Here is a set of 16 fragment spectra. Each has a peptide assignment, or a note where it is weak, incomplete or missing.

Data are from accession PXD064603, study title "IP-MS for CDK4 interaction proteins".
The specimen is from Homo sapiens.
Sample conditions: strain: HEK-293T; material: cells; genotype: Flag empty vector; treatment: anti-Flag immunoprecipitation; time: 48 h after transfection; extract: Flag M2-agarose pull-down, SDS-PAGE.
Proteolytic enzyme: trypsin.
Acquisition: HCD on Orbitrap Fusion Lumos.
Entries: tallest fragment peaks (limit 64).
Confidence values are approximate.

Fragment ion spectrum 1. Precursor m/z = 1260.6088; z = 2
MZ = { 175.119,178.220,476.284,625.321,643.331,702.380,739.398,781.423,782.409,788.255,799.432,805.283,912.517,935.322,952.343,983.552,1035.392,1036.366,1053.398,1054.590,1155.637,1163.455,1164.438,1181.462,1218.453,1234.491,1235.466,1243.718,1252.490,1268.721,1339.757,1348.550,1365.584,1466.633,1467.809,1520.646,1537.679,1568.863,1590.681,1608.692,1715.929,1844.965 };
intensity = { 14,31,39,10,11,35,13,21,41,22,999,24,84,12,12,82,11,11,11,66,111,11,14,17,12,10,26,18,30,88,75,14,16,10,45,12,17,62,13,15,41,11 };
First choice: ANC(pam)SDNEFTQALTAAIPPESLTR, likely, 70%
Identified fragments: 175.119 y1; 476.284 y4; 625.321 internal-PPESLT; 702.380 y6; 781.423 y7-H2O; 782.409 y7-NH3; 788.255 b7-NH3; 799.432 y7; 805.283 b7; 912.517 y8; 935.322 b8-NH3; 952.343 b8; 983.552 y9; 1035.392 b9-H2O; 1036.366 b9-NH3; 1053.398 b9; 1054.590 y10; 1155.637 y11; 1163.455 b10-H2O; 1164.438 b10-NH3; 1181.462 b10; 1234.491 b11-H2O; 1235.466 b11-NH3; 1252.490 b11; 1268.721 y12; 1339.757 y13; 1348.550 b12-NH3; 1365.584 b12; 1466.633 b13; 1467.809 y14; 1520.646 b14-NH3; 1537.679 b14; 1568.863 y15; 1590.681 b15-H2O; 1608.692 b15; 1715.929 y16; 1844.965 y17

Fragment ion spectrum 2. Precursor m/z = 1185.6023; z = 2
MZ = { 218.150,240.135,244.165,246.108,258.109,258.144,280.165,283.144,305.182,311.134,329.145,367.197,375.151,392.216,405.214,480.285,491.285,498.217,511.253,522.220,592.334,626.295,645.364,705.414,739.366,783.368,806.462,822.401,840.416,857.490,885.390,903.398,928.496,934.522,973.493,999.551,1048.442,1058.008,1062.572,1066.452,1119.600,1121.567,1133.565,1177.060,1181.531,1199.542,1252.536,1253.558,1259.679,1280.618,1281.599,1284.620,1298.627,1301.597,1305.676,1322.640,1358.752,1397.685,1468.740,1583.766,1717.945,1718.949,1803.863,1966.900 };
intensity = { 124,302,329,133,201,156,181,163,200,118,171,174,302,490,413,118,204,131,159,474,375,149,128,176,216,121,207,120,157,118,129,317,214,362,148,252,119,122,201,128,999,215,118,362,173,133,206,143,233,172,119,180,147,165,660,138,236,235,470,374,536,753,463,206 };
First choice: (cam)-TSEFMPYVVFIAAPELETLR, possible, 40%
Identified fragments: 246.108 b2; 375.151 b3; 522.220 b4; 928.496 y8; 999.551 y9; 1259.679 y11; 1358.752 y12; 1717.945 y15; 1718.949 y15 13C

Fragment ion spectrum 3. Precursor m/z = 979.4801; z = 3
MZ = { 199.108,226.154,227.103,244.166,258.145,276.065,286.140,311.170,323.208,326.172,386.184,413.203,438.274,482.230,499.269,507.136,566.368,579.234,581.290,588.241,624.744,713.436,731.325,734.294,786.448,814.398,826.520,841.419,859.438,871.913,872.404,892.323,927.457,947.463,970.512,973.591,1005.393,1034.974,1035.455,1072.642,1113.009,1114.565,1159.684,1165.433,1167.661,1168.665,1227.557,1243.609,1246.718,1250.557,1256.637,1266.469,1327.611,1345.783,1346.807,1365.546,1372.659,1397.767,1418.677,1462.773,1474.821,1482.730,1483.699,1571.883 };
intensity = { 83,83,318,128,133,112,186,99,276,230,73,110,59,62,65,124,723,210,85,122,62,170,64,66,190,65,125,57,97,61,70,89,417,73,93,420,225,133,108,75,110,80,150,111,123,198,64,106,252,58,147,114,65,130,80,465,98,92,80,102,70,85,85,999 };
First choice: DC(cam)GC(pam)KPC(cam)IC(cam)TVPEVSSVFIFPPKPK, likely, 75%
Identified fragments: 199.108 internal-PE-CO; 226.154 y2-H2O; 227.103 internal-PE; 244.166 y2; 276.065 b2; 323.208 internal-PPK; 326.172 internal-VPE; 386.184 internal-KPC(cam); 413.203 internal-PEVS; 499.269 internal-KPC(cam)I; 507.136 b4; 566.368 y5; 624.744 b10-H2O++; 713.436 y6; 731.325 internal-PC(cam)IC(cam)TV; 786.448 y14++; 826.520 y7; 892.323 b7; 973.591 y8; 1005.393 b8; 1072.642 y9; 1159.684 y10; 1165.433 b9; 1246.718 y11; 1266.469 b10; 1345.783 y12; 1365.546 b11; 1474.821 y13; 1571.883 y14

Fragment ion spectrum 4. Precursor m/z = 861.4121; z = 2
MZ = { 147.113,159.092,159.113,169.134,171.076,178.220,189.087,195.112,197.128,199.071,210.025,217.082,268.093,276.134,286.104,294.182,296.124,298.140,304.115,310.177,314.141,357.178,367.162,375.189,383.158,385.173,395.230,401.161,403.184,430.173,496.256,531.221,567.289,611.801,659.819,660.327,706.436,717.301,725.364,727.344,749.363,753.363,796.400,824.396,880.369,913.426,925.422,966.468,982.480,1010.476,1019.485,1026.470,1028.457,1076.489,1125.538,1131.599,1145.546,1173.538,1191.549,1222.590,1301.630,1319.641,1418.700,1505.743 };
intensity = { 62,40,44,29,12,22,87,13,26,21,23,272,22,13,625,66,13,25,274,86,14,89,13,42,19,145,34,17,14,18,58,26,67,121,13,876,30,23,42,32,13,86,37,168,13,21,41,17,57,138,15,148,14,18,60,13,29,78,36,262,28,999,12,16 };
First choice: SESVPPVTD(cam)WAWYK, likely, 75%
Identified fragments: 147.113 y1; 159.092 immonium W; 169.134 internal-VP-CO; 189.087 a2; 195.112 internal-PP; 197.128 internal-VP; 199.071 b2-H2O; 217.082 b2; 286.104 b3-H2O; 294.182 internal-VPP; 304.115 b3; 310.177 y2; 375.189 a4; 385.173 b4-H2O; 395.230 internal-PPVT; 403.184 b4; 430.173 internal-D(cam)WA; 496.256 y3; 531.221 internal-TD(cam)WA; 567.289 y4; 611.801 y9++; 660.327 y10++; 727.344 internal-PVTD(cam)WA; 925.422 y6; 1026.470 y7; 1125.538 y8; 1222.590 y9; 1301.630 y10-H2O; 1319.641 y10; 1418.700 y11; 1505.743 y12

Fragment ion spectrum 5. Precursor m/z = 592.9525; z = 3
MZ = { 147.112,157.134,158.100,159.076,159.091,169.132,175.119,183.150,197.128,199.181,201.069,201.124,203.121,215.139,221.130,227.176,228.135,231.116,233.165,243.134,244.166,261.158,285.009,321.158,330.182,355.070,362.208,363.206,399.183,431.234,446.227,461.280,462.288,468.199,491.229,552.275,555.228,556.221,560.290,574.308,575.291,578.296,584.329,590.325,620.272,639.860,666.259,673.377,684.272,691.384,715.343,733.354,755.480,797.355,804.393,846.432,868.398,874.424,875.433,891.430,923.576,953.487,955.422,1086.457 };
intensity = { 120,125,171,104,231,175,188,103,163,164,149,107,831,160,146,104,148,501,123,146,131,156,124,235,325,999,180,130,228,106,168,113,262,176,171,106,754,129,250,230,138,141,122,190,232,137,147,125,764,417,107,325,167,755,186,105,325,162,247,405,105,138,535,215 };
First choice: MVVTFLMSALESM(ox)C(pam)K, probable, 90%
Mods: oxidation on M13 and propionamide on C14
Molecular formula: C76H129N17O23S4
Bonds covered: 13 of 14
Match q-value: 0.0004
Species: Homo sapiens
Order not fixed by the main ion series: M1-V2
Identified fragments: 147.112 y1; 159.076 internal-SA; 201.124 internal-VT; 203.121 a2; 215.139 internal-LE-CO; 231.116 b2; 233.165 internal-FL-CO; 243.134 internal-LE; 261.158 internal-FL; 321.158 y2; 330.182 b3; 362.208 internal-TFL; 399.183 y6++; 431.234 b4; 468.199 y3; 491.229 y4-CH4SO; 555.228 y4; 560.290 b5-H2O; 578.296 b5; 620.272 y5-CH4SO; 666.259 y5-H2O; 673.377 b6-H2O; 684.272 y5; 691.384 b6; 715.343 y12-H2O++; 733.354 y6-CH4SO; 797.355 y6; 804.393 y7-CH4SO; 868.398 y7; 891.430 b8-H2O; 955.422 y8; 1086.457 y9

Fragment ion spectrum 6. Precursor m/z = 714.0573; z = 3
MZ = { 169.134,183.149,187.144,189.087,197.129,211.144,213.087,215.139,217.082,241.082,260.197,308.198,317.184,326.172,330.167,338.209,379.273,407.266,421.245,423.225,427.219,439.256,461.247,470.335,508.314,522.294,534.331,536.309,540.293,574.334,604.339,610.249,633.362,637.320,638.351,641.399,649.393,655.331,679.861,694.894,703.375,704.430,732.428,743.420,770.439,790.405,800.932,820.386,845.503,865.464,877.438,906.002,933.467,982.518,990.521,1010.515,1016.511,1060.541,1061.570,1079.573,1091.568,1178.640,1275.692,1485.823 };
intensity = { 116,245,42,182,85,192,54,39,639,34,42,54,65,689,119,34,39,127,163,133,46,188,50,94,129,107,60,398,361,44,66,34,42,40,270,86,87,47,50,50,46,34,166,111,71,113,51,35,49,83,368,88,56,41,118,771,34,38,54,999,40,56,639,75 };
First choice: SELPLDPLPVPTE(-h2o)EGNPLLK, possible, 45% or SELPLDPLPVPT(-h2o)EEGNPLLK, possible, 40%
Too few site-determining ions to place the modification firmly.
Species: Homo sapiens
Identified fragments for the first candidate: 169.134 internal-PV-CO; 183.149 internal-LP-CO; 187.144 y3++; 189.087 a2; 197.129 internal-PV; 211.144 internal-LP; 213.087 internal-DP; 217.082 b2; 241.082 internal-E(-h2o)E; 260.197 y2; 308.198 internal-PLP; 326.172 internal-PLD; 330.167 b3; 407.266 internal-PLPV; 423.225 internal-PLDP; 427.219 b4; 439.256 internal-LPLD; 470.335 y4; 522.294 b5-H2O; 536.309 internal-PLDPL; 604.339 y17+++; 610.249 internal-PTE(-h2o)EGN; 633.362 internal-PLDPLP; 637.320 b6-H2O; 638.351 y12++; 641.399 y6; 655.331 b6; 694.894 y13++; 743.420 y14++; 770.439 y7; 800.932 y15++; 865.464 b8; 906.002 y17++; 982.518 y9; 1079.573 y10; 1178.640 y11; 1275.692 y12; 1485.823 y14

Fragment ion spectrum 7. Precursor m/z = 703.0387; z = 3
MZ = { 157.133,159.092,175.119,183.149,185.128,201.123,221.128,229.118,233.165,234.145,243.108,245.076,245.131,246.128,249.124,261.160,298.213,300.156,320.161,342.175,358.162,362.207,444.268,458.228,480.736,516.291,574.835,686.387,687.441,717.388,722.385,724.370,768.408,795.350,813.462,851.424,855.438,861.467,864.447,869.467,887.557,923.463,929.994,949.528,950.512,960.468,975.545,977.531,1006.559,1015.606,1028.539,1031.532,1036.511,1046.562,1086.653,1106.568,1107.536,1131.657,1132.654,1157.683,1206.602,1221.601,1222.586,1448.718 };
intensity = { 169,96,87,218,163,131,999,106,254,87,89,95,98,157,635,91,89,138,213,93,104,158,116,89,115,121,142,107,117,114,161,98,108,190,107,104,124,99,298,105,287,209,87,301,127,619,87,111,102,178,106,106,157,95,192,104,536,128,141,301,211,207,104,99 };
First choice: TFLALINQVFPAE(cam)EDSKK, unlikely, 10% or TFLALINQVFPAEED(cam)SKK, unlikely, 10% or TFLALINQVFPAEE(cam)DSKK, unlikely, 10%
Too few site-determining ions to place the modification firmly.
Identified fragments for the first candidate: 221.128 a2; 249.124 b2; 298.213 internal-LAL; 342.175 internal-NQV; 362.207 b3; 480.736 y8++; 864.447 y15-H2O++; 929.994 y16++; 960.468 y8; 1107.536 y9; 1206.602 y10; 1448.718 y12

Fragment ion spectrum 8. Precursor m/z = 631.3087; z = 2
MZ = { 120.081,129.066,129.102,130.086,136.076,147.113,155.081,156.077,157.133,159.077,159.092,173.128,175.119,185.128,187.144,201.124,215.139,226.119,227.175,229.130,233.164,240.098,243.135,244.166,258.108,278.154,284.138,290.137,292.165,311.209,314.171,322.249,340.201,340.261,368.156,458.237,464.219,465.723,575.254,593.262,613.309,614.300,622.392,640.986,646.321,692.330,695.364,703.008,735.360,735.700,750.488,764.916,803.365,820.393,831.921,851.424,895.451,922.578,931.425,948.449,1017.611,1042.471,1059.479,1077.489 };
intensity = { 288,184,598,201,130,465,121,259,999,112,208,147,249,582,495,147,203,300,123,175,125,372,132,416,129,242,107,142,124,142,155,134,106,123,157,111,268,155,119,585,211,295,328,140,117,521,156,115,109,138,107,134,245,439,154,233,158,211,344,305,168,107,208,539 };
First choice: ALEQQVEE(cam)MK, likely, 70%
Identified fragments: 129.102 y1-H2O; 130.086 y1-NH3; 147.113 y1; 157.133 a2; 185.128 b2; 215.139 internal-LE-CO; 240.098 internal-EQ-H2O; 243.135 internal-LE; 258.108 internal-EQ; 278.154 y2; 314.171 b3; 464.219 y3; 465.723 y7-H2O++; 575.254 y4-H2O; 593.262 y4; 692.330 y5; 803.365 y6-NH3; 820.393 y6; 931.425 y7-NH3; 948.449 y7; 1059.479 y8-H2O; 1077.489 y8

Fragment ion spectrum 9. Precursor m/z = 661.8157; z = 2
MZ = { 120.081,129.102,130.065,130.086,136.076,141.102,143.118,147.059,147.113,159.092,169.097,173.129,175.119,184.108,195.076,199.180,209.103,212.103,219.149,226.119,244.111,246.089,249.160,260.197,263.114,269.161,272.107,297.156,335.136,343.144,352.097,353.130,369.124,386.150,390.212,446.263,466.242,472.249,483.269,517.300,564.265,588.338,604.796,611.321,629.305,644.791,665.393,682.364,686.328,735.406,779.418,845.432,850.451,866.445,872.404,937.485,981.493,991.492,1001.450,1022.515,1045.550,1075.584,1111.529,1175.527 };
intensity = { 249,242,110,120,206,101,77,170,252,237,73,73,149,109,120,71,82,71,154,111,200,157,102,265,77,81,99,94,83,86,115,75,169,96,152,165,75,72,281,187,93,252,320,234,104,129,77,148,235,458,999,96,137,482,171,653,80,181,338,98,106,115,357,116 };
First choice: NPC(pam)AMFAAGEIK, probable, 90%
Mods: propionamide on C3
Molecular formula: C57H91N15O17S2
Bonds covered: 10 of 11
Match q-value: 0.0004
Species: Homo sapiens
Order not fixed by the main ion series: G9-E10
Identified fragments: 120.081 immonium F; 129.102 y1-H2O; 130.086 y1-NH3; 147.113 y1; 184.108 a2; 195.076 b2-NH3; 212.103 b2; 260.197 y2; 343.144 internal-PC(pam)A; 369.124 b3-NH3; 386.150 b3; 446.263 y4; 517.300 y5; 588.338 y6; 604.796 y11++; 735.406 y7; 866.445 y8; 937.485 y9; 1111.529 y10

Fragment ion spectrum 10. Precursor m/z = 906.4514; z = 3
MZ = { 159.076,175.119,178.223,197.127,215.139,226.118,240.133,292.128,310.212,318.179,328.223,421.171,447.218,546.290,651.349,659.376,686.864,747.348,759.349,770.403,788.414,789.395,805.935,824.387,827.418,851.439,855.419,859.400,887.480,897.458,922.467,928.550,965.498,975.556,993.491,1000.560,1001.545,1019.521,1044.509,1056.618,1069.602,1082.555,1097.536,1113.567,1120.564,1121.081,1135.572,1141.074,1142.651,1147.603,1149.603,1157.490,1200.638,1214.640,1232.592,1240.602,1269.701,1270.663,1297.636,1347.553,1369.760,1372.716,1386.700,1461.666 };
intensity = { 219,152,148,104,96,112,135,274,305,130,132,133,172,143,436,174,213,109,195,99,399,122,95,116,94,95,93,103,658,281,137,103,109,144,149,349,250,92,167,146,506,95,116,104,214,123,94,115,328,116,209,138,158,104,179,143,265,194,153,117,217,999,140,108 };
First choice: SGFEPASLKE(cam)EVGEEAIVELVENGK, unlikely, 30% or SGFEPASLKEE(cam)VGEEAIVELVENGK, unlikely, 30% or SGFEPASLK(cam)EEVGEEAIVELVENGK, unlikely, 10%
Too few site-determining ions to place the modification firmly.
Identified fragments for the first candidate: 292.128 b3; 318.179 y3; 421.171 b4; 447.218 y4; 546.290 y5; 659.376 y6; 759.349 b14++; 770.403 y7-H2O; 788.414 y7; 859.400 b16++; 887.480 y8; 1000.560 y9; 1200.638 y11; 1232.592 b11; 1386.700 y13

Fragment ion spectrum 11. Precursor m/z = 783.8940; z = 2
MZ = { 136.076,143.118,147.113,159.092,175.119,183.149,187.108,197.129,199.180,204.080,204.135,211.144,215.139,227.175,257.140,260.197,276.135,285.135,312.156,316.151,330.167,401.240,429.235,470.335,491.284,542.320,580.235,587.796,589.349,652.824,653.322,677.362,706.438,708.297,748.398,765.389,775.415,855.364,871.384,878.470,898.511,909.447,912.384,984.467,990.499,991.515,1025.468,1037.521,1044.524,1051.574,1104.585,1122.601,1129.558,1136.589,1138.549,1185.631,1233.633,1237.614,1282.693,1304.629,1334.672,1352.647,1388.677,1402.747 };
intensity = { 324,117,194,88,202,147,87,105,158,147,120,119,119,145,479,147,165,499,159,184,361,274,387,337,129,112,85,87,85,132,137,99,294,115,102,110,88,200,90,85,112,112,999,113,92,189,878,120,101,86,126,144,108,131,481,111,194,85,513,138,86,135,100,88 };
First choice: ITDVIIGFQAC(pam)C(cam)R, likely, 75%
Identified fragments: 175.119 y1; 197.129 b2-H2O; 215.139 b2; 312.156 b3-H2O; 316.151 internal-TDV; 330.167 b3; 401.240 a4; 429.235 b4; 542.320 b5; 580.235 y4; 708.297 y5; 855.364 y6; 912.384 y7; 1025.468 y8; 1138.549 y9; 1237.614 y10; 1352.647 y11

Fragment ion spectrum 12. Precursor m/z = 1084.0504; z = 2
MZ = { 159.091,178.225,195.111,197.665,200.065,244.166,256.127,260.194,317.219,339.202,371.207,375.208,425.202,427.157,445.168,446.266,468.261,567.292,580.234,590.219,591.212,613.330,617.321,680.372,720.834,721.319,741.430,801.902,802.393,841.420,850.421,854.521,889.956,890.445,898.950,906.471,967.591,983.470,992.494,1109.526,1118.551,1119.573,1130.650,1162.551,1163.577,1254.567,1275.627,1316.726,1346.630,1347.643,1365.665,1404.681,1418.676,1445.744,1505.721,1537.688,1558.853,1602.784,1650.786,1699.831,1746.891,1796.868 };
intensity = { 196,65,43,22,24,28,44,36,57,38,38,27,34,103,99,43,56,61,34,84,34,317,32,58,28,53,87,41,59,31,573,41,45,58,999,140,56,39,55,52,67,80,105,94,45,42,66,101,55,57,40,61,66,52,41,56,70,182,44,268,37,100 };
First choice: IAWPPPTELGSSGS(fo)ALEEGIK, unlikely, 30% or IAWPPPTELGS(fo)SGSALEEGIK, unlikely, 30% or IAWPPPTELGSS(fo)GSALEEGIK, unlikely, 30%
Too few site-determining ions to place the modification firmly.
Species: Homo sapiens
Identified fragments for the first candidate: 159.091 immonium W; 195.111 internal-PP; 260.194 y2; 317.219 y3; 371.207 b3; 425.202 internal-PPTE; 446.266 y4; 468.261 b4; 801.902 y16++; 841.420 y17-H2O++; 850.421 y17++; 889.956 y18-H2O++; 890.445 y18-NH3++; 898.950 y18++; 983.470 y19-NH3++; 1162.551 y12; 1275.627 y13; 1404.681 y14; 1505.721 y15; 1602.784 y16; 1699.831 y17; 1796.868 y18

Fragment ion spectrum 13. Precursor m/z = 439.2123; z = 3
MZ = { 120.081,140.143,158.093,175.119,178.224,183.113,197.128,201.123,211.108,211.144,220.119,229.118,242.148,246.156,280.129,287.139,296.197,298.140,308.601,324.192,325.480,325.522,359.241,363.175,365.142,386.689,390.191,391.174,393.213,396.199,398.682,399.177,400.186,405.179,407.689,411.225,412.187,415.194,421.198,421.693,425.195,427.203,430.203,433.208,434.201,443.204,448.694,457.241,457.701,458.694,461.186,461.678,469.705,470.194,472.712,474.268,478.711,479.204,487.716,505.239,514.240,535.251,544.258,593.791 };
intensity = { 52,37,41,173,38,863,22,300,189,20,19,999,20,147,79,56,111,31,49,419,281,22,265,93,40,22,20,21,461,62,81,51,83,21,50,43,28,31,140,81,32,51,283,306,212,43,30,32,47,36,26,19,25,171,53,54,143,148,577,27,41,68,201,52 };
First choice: EVLDSFLDLAR plus a calcium ion in place of two protons (+37.947 Da), site not determined, probable, 90%
Species: Homo sapiens
Identified fragments: 120.081 immonium F; 158.093 y1-NH3; 175.119 y1; 201.123 a2; 211.108 b2-H2O; 229.118 b2; 246.156 y2; 324.192 b3-H2O; 325.480 y8+++; 359.241 y3; 363.175 y9+++; 386.689 y6++; 396.199 y10+++; 421.198 y7-H2O++; 421.693 y7-NH3++; 430.203 y7++; 433.208 prec-H2O+++; 478.711 y8-H2O++; 479.204 y8-NH3++; 487.716 y8++; 535.251 y9-H2O++; 544.258 b5; 593.791 y10++

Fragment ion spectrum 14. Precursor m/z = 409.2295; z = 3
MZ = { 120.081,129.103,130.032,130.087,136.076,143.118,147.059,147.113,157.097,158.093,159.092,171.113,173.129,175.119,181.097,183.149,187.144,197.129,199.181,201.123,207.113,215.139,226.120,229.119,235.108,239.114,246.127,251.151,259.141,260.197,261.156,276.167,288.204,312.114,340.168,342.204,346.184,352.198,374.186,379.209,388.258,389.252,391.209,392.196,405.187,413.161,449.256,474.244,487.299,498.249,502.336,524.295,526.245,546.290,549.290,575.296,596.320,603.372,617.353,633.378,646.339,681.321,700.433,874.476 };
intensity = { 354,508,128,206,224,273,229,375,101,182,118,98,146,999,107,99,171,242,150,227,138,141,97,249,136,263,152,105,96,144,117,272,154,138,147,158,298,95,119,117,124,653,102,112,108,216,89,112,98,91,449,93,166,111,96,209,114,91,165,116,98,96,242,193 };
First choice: ITHC(pam)PTLLTR, probable, 90%
Mods: propionamide on C4
Molecular formula: C53H92N16O15S
Bonds covered: 7 of 9
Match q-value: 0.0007
Species: Homo sapiens
Order not fixed by the main ion series: I1-T2, P5-T6
Identified fragments: 158.093 y1-NH3; 175.119 y1; 187.144 a2; 197.129 b2-H2O; 215.139 b2; 259.141 y2-NH3; 276.167 y2; 352.198 b3; 389.252 y3; 413.161 internal-THC(pam); 498.249 a4; 502.336 y4; 526.245 b4; 700.433 y6; 874.476 y7

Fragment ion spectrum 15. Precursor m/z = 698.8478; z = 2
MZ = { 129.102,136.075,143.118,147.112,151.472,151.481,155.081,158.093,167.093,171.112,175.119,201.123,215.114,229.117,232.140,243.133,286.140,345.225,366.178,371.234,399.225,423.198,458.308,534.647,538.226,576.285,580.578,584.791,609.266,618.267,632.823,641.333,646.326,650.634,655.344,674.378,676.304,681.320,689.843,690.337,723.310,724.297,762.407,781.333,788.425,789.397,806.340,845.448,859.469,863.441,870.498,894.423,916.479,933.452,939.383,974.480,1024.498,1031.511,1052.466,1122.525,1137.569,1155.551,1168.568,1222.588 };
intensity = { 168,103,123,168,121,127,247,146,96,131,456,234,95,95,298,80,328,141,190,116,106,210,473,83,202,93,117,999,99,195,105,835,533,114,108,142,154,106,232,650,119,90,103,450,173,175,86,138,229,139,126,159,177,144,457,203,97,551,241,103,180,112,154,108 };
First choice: DLHD(cam)ANTDLIGR, likely, 65% or DLH(cam)DANTDLIGR, unlikely, 10%
Too few site-determining ions to place the modification firmly.
Identified fragments for the first candidate: 143.118 internal-IG-CO; 158.093 y1-NH3; 171.112 internal-IG; 175.119 y1; 201.123 a2; 215.114 y2-NH3; 229.117 b2; 232.140 y2; 345.225 y3; 366.178 b3; 399.225 internal-DLIG; 423.198 internal-LHD(cam); 458.308 y4; 538.226 b4; 576.285 y10-NH3++; 584.791 y10++; 609.266 b5; 632.823 y11-NH3++; 641.333 y11++; 674.378 y6; 689.843 prec-H2O++; 690.337 prec-NH3++; 723.310 b6; 788.425 y7; 806.340 b7-H2O; 859.469 y8; 939.383 b8; 1031.511 y9; 1052.466 b9; 1168.568 y10; 1222.588 b11

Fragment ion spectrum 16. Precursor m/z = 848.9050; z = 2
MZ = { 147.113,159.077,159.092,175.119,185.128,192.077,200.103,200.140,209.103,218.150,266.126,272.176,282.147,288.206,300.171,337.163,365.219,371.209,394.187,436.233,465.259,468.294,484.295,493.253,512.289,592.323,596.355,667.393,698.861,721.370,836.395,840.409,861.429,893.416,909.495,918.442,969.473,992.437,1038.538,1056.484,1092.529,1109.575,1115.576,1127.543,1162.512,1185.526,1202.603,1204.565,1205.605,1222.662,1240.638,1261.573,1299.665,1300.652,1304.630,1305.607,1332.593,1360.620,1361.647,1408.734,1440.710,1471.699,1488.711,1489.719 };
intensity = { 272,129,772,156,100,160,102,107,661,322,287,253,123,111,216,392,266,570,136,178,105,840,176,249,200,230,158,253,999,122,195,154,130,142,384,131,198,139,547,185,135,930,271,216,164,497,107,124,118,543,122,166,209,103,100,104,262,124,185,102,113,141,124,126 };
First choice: no peptide assigned